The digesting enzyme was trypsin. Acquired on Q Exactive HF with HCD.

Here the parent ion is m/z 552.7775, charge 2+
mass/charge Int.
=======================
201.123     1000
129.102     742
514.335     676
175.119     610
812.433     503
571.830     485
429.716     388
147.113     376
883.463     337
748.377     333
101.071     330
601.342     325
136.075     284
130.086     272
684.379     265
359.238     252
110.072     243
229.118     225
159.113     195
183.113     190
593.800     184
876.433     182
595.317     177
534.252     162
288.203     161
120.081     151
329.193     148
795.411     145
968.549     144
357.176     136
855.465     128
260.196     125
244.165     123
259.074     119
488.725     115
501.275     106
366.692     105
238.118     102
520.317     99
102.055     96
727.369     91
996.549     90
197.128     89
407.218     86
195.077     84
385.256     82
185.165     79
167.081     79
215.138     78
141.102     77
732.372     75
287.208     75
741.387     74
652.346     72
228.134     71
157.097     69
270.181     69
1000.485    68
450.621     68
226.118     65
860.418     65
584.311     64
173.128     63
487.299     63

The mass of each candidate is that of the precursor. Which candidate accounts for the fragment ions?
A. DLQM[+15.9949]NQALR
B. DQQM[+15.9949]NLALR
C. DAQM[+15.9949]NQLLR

Candidate A.

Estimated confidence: confident, 99%
Fragment assignments: Q immonium at 101.071; y1 at 175.119; a2 at 201.123; b2 at 229.118; y2 at 288.203; b3 at 357.176; y3 at 359.238; y4 at 487.299; y5-NH3 at 584.311; y5 at 601.342; y6-CH4SO at 684.379; y6 at 748.377; y7-CH4SO at 812.433; y7 at 876.433